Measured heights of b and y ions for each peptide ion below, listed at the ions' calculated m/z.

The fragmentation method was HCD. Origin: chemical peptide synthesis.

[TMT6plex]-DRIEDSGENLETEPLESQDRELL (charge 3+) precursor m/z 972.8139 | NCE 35
132.102 3 y1+
245.186 2 y2+
251.153 9 b2++
307.695 1 b3++
345.197 23 b1+
372.216 14 b4++
429.730 68 b5++
430.727 7 y7++
473.246 5 b6++
501.298 5 b2+
501.756 9 b7++
530.330 39 y4+
566.278 41 b8++
600.317 6 y10++
623.299 100 b9++
645.357 5 y5+
679.841 25 b10++
743.425 4 b4+
744.362 32 b11++
794.886 8 b12++
858.452 14 b5+
860.447 26 y7+
907.934 2 b14++
945.484 1 b6+
986.479 2 y17++
989.490 13 y8+
1002.505 3 b7+
1102.574 8 y9+
1131.548 6 b8+
1199.627 35 y10+
1245.591 11 b9+
1328.669 4 y11+
1358.675 2 b10+
1429.717 8 y12+
1487.718 2 b11+
1558.760 2 y13+

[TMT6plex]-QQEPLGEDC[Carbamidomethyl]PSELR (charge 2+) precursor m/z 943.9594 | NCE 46
175.119 72 y1+
288.203 55 y2+
358.229 100 b1+
417.246 3 y3+
486.287 55 b2+
504.278 10 y4+
601.330 18 y5+
615.330 49 b3+
712.383 10 b4+
761.361 50 y6+
825.467 6 b5+
876.388 6 y7+
882.488 6 b6+
1011.531 2 b7+
1062.452 2 y9+
1126.558 6 b8+
1272.589 6 y11+

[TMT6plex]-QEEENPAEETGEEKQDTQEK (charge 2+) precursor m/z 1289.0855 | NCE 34
358.229 27 b1+
487.271 31 b2+
616.314 31 b3+
745.357 53 b4+
859.399 100 b5+
859.889 4 y15++
956.452 8 b6+
1027.489 18 b7+
1134.527 4 y9+
1156.532 28 b8+
1285.575 23 b9+
1292.596 26 y11+
1386.622 7 b10+
1421.639 19 y12+
1550.682 9 y13+
1572.686 9 b12+
1621.719 6 y14+
1701.729 6 b13+
1718.771 39 y15+
1832.814 7 y16+

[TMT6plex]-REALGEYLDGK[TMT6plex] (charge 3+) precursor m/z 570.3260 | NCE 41
193.639 4 b1++
258.161 9 b2++
293.679 8 b3++
350.221 4 b4++
376.276 14 y1+
378.732 15 b5++
386.271 6 b1+
433.297 97 y2+
443.253 84 b6++
515.314 3 b2+
524.785 26 b7++
548.324 100 y3+
581.327 5 b8++
586.351 4 b3+
638.840 21 b9++
661.408 34 y4+
667.351 2 b10++
699.435 4 b4+
756.457 10 b5+
824.472 11 y5+
885.499 52 b6+
953.514 2 y6+
1010.536 4 y7+
1048.562 14 b7+
1161.646 1 b8+
1276.673 5 b9+
1333.695 1 b10+

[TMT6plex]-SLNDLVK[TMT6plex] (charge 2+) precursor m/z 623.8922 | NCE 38
317.202 49 b1+
376.276 84 y1+
430.286 21 b2+
475.344 32 y2+
544.329 17 b3+
588.428 59 y3+
659.356 100 b4+
703.455 12 y4+
772.440 33 b5+
817.498 15 y5+
871.509 23 b6+
930.582 10 y6+